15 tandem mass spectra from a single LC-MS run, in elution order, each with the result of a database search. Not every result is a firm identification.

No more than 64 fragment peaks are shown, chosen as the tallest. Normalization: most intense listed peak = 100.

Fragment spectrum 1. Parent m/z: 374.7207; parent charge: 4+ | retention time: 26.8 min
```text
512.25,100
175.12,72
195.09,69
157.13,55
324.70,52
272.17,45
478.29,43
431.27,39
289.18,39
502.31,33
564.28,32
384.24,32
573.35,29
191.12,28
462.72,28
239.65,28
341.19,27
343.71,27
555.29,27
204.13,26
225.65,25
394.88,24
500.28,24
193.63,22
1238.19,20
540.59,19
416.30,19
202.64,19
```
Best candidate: not identified
Measured neutral mass: 1494.854 Da

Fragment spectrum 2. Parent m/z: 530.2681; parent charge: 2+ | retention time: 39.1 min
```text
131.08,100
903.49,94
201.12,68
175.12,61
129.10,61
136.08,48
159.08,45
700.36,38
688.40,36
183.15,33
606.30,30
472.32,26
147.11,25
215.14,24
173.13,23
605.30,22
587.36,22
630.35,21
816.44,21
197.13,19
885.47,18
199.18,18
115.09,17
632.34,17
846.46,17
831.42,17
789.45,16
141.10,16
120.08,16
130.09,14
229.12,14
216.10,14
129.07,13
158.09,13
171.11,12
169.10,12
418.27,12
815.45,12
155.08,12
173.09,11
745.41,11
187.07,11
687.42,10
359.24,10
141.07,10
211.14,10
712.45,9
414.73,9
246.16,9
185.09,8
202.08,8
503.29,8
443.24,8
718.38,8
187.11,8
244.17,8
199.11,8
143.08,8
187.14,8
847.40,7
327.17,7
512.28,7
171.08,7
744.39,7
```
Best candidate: DLSNPDTGLK, 85%
Modifications: none
Elemental formula: C44H74N12O18
Measured neutral mass: 1058.522 Da
Explained peaks: y1-H2O (129.10) | y1-NH3 (130.09) | y1 (147.11) | a2 (201.12) | b2 (229.12) | y4 (418.27) | y6 (630.35) | y7 (744.39) | y8 (831.42)

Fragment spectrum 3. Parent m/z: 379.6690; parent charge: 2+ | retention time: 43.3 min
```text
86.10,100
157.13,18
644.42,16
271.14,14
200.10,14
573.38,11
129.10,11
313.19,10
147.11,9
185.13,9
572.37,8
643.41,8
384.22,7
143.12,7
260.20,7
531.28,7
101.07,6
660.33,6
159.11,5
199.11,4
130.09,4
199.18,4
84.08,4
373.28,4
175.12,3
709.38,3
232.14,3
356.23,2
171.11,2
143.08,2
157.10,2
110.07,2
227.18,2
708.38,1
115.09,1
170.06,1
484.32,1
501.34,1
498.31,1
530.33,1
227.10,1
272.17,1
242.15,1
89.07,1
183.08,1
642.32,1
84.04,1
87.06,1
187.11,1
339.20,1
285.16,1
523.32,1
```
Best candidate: not identified
Measured neutral mass: 757.323 Da

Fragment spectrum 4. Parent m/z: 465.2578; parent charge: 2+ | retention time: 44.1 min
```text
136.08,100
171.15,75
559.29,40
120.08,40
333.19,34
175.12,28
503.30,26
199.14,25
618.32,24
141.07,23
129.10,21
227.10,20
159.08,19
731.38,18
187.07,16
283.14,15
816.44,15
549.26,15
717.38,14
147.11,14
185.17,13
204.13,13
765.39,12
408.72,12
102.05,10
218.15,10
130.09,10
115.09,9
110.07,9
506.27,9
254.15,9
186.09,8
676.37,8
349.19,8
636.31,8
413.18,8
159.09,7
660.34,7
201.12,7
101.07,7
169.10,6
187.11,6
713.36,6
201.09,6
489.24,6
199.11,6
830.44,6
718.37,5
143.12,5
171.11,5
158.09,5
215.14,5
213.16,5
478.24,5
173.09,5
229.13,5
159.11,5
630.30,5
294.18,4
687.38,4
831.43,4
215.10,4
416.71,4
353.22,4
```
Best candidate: VVATPEWK, 95%
Modifications: none
Elemental formula: C44H68N10O12
Measured neutral mass: 928.501 Da
Explained peaks: immonium E (102.05) | y1-H2O (129.10) | y1-NH3 (130.09) | y1 (147.11) | immonium W (159.09) | a2 (171.15) | b2 (199.14) | y2 (333.19) | b4-H2O (353.22) | int(PEW) (413.18) | y4 (559.29) | y5 (660.34) | y6-H2O (713.36) | y6 (731.38) | b7-H2O (765.39) | y7 (830.44)

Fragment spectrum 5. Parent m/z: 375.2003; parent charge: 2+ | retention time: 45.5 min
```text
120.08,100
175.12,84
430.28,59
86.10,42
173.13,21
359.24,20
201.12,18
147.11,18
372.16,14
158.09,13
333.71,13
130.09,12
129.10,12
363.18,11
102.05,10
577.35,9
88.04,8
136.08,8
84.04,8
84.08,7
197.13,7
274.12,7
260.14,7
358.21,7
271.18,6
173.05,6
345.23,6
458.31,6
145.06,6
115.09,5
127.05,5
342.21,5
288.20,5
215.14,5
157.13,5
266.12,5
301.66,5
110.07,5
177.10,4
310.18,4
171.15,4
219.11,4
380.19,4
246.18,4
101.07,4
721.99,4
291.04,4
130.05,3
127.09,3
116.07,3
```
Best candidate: DGFAALR, 90%
Modifications: none
Elemental formula: C33H52N10O10
Measured neutral mass: 748.386 Da
Explained peaks: immonium L/I (86.10) | a1 (88.04) | immonium F (120.08) | a2 (145.06) | y1-NH3 (158.09) | b2 (173.05) | y1 (175.12) | int(FA) (219.11) | y2-NH3 (271.18) | y2 (288.20) | y3-NH3 (342.21) | y3 (359.24) | y4 (430.28) | y5 (577.35)

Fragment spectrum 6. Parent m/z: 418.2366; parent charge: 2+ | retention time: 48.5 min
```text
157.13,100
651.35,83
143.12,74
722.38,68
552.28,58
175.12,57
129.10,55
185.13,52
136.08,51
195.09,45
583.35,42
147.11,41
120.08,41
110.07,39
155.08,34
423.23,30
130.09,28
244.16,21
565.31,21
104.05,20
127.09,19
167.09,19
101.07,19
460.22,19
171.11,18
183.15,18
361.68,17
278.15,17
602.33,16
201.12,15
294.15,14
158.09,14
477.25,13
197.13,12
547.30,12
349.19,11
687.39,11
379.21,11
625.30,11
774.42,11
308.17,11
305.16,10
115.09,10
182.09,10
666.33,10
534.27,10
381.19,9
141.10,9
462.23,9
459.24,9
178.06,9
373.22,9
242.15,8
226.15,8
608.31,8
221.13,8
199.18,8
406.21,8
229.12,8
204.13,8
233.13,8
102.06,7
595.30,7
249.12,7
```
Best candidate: LAVETFR, 95%
Modifications: none
Elemental formula: C38H62N10O11
Measured neutral mass: 834.459 Da
Explained peaks: immonium E (102.06) | immonium F (120.08) | a2 (157.13) | y1-NH3 (158.09) | y1 (175.12) | b2 (185.13) | y2-NH3 (305.16) | y3-NH3 (406.21) | y3 (423.23) | y4 (552.28) | y5 (651.35) | y6 (722.38)
Likely interfering peptide: ALGHVSPIQAMK [z=3] - y1 (147.11) | b3 (242.15) | y2 (278.15) | y3 (349.19) | b4 (379.21) | y4 (477.25) | b6 (565.31) | y6 (687.39) | y7 (774.42)

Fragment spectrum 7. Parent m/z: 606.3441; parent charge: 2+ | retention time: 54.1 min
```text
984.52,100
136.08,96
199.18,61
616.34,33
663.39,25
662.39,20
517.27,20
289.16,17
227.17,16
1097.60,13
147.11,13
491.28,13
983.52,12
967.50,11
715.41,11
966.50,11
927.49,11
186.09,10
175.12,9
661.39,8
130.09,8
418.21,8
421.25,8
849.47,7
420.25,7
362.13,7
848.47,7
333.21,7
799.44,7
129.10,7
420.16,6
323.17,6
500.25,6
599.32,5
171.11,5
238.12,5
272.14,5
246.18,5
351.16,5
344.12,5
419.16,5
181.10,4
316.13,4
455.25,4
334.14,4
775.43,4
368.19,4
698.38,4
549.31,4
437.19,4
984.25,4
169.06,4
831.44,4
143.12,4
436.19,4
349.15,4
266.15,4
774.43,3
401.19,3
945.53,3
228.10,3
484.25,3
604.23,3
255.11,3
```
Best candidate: unassigned
Measured neutral mass: 1210.674 Da

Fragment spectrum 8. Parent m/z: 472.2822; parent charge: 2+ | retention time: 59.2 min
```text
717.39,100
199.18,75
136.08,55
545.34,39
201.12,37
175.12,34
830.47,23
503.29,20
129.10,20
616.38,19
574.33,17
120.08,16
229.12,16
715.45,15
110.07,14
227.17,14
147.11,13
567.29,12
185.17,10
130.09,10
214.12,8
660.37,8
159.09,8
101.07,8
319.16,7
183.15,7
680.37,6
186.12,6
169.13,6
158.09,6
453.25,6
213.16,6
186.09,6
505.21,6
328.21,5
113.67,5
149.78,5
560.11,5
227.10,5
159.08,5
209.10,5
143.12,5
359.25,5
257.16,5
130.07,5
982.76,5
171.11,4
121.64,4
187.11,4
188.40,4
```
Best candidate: LLGDASIVR, 90%
Modifications: none
Elemental formula: C41H74N12O13
Measured neutral mass: 942.550 Da
Explained peaks: int(LG-CO) (143.12) | y1-NH3 (158.09) | int(AS) (159.08) | int(LG) (171.11) | y1 (175.12) | int(IV-CO) (185.17) | a2 (199.18) | int(SI) (201.12) | int(IV) (213.16) | b2 (227.17) | y2-NH3 (257.16) | y5 (545.34) | y6 (660.37) | y7 (717.39) | y8 (830.47)

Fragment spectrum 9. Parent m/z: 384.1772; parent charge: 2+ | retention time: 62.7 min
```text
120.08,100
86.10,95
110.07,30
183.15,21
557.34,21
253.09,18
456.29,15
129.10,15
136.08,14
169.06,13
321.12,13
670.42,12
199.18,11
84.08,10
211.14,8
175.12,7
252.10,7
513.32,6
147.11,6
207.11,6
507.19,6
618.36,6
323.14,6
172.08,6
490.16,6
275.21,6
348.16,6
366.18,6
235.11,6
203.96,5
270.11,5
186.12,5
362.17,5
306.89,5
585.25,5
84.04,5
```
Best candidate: no peptide assigned
Measured neutral mass: 766.340 Da

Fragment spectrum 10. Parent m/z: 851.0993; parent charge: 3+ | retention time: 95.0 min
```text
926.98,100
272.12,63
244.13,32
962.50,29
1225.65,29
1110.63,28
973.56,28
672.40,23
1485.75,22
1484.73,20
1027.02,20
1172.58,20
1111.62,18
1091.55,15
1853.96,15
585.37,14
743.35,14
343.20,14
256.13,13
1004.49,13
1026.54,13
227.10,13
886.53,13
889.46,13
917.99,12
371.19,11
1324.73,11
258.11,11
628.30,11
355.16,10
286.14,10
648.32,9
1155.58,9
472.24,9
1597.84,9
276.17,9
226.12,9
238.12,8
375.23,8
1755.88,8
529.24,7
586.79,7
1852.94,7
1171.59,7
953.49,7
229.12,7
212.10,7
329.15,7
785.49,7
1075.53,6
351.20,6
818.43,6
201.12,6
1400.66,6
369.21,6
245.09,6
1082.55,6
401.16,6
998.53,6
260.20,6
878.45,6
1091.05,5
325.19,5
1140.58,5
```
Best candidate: unknown
Measured neutral mass: 2550.276 Da

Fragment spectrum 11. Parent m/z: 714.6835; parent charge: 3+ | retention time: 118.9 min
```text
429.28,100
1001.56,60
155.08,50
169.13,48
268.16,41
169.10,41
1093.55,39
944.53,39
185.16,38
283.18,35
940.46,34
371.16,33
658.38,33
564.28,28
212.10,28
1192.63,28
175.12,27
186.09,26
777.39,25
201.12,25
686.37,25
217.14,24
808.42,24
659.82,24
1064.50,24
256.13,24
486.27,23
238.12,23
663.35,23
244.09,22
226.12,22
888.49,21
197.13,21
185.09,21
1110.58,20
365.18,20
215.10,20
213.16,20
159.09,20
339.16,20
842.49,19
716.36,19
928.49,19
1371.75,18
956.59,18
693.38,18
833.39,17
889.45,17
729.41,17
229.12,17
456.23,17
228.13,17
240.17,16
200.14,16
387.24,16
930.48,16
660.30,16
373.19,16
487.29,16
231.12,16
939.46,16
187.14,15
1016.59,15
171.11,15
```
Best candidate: GGPMLYADQVGLYNVAQSMK, 90%
Modifications: none
Elemental formula: C94H148N24O29S2
Measured neutral mass: 2141.029 Da
Explained peaks: b3 (212.10) | y4-H2O++ (238.12) | y3 (365.18) | b5 (456.23) | y5 (564.28) | y6 (663.35) | y7 (777.39) | y8 (940.46) | y10-NH3 (1093.55) | y10 (1110.58) | y11-NH3 (1192.63)

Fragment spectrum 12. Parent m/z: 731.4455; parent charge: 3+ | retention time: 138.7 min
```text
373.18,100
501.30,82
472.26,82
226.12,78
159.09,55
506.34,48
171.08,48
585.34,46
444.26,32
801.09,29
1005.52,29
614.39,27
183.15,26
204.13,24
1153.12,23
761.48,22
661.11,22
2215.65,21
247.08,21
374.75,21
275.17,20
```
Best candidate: no peptide assigned
Measured neutral mass: 2191.315 Da

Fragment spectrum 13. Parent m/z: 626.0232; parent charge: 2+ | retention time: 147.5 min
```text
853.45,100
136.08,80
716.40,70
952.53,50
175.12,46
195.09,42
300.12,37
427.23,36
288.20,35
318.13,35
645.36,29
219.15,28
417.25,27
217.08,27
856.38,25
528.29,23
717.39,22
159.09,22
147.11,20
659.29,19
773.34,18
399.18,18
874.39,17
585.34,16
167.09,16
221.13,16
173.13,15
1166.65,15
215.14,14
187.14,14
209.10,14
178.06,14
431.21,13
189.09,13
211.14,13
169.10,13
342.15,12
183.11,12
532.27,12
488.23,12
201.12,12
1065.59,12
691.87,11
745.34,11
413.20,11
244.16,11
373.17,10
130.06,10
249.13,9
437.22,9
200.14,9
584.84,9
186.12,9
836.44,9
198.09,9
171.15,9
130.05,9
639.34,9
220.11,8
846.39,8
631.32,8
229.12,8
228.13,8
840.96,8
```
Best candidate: none found
Measured neutral mass: 1250.032 Da
Several fragments fit a peptide of similar m/z: GHFGPYGGTFVSETLVHALDELR [z=4] - y1 (175.12) | b2 (195.09) | y2 (288.20) | b3 (342.15) | b4 (399.18) | y3 (417.25) | y4 (532.27) | y5 (645.36) | b6 (659.29) | y6 (716.40) | b8 (773.34) | y7 (853.45) | y8 (952.53) | y10 (1166.65)

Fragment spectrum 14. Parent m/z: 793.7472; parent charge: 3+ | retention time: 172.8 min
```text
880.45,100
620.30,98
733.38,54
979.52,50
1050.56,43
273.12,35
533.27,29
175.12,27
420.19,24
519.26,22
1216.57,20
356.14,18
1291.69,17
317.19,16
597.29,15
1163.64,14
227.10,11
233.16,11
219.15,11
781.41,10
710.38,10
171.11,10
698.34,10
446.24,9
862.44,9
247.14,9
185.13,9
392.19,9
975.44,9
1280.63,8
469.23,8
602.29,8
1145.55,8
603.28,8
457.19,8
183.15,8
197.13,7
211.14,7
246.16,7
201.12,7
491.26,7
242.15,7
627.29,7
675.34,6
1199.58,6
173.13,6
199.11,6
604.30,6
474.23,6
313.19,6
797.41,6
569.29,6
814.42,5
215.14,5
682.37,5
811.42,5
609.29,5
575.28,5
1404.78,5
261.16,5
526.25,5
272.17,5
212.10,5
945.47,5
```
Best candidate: no peptide assigned
Measured neutral mass: 2378.220 Da

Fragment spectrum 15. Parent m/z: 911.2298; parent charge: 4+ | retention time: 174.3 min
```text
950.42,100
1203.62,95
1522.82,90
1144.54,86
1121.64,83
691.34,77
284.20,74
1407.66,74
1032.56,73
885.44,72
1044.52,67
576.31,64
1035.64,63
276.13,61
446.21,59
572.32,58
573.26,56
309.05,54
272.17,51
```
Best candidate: VLC(+57.02)LAQQESDLVLQLAAVLAVGSEALC(+57.02)VDTAQTR, 60%
Measured neutral mass: 3640.890 Da
Explained peaks: int(AVL) (284.20) | y5 (576.31) | y6 (691.34) | b10 (1144.54) | y13 (1407.66)

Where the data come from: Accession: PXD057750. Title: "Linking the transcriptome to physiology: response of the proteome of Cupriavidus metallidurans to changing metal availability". The sample derives from Cupriavidus metallidurans CH34. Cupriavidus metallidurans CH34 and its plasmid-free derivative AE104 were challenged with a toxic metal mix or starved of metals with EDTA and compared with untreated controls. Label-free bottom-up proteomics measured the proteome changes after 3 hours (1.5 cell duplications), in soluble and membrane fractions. Recorded for this sample: medium: Tris-buffered mineral salt medium with sodium gluconate. The digesting enzyme was trypsin. The spectra come from Orbitrap Exploris 480, and fragmentation was by HCD.